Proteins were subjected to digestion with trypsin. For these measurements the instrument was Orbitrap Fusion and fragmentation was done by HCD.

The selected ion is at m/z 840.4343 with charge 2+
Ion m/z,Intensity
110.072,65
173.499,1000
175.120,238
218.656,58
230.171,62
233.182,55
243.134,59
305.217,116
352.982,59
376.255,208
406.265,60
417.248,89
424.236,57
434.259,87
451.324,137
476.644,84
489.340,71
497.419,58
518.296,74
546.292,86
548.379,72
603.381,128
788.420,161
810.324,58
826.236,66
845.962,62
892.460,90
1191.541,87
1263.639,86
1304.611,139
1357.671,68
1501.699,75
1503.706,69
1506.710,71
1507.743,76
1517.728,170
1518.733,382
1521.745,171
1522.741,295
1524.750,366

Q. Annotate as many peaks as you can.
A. y1 (175.120), tag ion (305.217), b1 (376.255), y3 (417.248), b2 (489.340), y4 (546.292), b3 (603.381), y6 (788.420), b5 (892.460), y9 (1191.541), b8 (1263.639), y10 (1304.611)

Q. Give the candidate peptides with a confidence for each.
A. [TMTpro]-ALNC[Carbamidomethyl]EIEELER [very high]

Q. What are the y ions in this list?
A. y1, y3, y4, y6, y9 and y10.